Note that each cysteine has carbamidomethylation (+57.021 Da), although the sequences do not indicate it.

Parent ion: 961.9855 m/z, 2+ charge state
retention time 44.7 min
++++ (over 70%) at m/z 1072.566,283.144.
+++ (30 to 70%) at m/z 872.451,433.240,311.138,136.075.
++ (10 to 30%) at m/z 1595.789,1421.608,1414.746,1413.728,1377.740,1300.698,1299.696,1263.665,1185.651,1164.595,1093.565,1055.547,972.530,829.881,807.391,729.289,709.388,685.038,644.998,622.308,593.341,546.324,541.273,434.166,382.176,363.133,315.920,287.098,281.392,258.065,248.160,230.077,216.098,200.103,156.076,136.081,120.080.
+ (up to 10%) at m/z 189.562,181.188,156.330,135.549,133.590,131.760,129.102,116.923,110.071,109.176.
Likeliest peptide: YFAQNNITVYYINATK
Est. probability: 99%
Modified residues: none
Chemical formula: C90H131N21O26
Calculated mass: 1921.9574 Da
Mass error: -0.5 ppm
Intensity explained: 55%
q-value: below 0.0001
Measured neutral mass: 1921.956 Da
Matched peaks: 120.08 (immonium F), 129.10 (y1-18), 136.08 (immonium Y), 200.10 (internal AQ), 248.16 (y2), 283.14 (a2), 311.14 (b2), 382.18 (b3), 433.24 (y4), 546.32 (y5), 709.39 (y6), 872.45 (y7), 1055.55 (y9-17), 1072.57 (y9), 1185.65 (y10), 1299.70 (y11), 1300.70 (y11 isotope), 1413.73 (y12)

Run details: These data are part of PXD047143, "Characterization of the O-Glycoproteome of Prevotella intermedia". Sampled organism(s): Prevotella intermedia ATCC 25611 = DSM 20706. Experimental condition: strain: ATCC 25611. Digestion protease: trypsin. Instrument for these spectra: Orbitrap Fusion Lumos.